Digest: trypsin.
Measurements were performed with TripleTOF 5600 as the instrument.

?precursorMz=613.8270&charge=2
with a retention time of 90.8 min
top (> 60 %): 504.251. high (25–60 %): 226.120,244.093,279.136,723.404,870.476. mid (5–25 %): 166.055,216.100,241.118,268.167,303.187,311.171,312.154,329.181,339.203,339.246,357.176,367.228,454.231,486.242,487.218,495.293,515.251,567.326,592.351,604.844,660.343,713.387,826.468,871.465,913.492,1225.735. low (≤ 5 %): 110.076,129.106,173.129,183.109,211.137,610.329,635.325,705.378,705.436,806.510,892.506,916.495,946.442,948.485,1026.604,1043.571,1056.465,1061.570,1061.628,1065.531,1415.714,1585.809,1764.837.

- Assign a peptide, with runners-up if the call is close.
  GDALPLGVPQIM[Oxidation]
Probability: 99%

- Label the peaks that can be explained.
  y4 (504.251) | y8 (870.476) | b3 (244.093) | y2 (279.136) | internal PQ (226.120) | b8 (723.404) | internal PQI (339.203) | a4 (329.181) | b4 (357.176) | y1 (166.055) | internal PLG (268.167) | a3 (216.100) | y6 (660.343) | y4-H2O (486.242) | y4-NH3 (487.218) | b5 (454.231) | b11-H2O (1043.571)

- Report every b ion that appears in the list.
  b3, b4, b5 and b8.

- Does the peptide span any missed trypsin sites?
  Count: 0.